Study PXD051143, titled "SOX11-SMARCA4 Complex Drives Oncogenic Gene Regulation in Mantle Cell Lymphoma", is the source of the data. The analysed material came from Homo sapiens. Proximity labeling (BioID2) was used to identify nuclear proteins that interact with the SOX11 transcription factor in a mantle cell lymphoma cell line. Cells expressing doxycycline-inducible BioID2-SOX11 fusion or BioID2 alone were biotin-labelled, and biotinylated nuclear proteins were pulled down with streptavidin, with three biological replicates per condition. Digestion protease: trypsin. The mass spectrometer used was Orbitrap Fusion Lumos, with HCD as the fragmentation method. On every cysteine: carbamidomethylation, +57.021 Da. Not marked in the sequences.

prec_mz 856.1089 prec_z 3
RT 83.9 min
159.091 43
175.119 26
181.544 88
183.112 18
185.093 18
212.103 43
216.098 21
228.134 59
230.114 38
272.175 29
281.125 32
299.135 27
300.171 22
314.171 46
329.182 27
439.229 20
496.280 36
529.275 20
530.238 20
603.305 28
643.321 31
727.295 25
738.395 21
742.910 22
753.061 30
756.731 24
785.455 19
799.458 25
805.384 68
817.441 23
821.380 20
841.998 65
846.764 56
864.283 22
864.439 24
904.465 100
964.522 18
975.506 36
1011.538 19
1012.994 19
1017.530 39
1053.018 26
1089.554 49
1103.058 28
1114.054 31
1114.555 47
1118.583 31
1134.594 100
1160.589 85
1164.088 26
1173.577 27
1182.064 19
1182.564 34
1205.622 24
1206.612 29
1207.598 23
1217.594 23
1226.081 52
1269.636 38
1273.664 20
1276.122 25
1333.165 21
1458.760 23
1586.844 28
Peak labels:
- 904.465: y_8
- 1134.594: y_22++
- 1160.589: y_11
- 1089.554: y_10
- 314.171: internal-EAI
- 212.103: b_3
- 975.506: y_9
- 281.125: b_4-H2O
- 603.305: y_5
- 1586.844: y_15
- 299.135: b_4
- 175.119: y_1
- 817.441: y_7
- 1458.760: y_14
- 1273.664: y_12
Assignment: GGPSPGDVEAIKNAIANASTLAEVER
Conf.: 90%
Modifications: none
Calculated monoisotopic mass: 2565.3035 Da
Source protein: U2 small nuclear ribonucleoprotein A' (SNRPA1, P09661)
Precursor neutral mass: 2565.305 Da
Residues the ladder does not order: G1-P3, P5-I11, N13-A14, T20-L21, A22-E25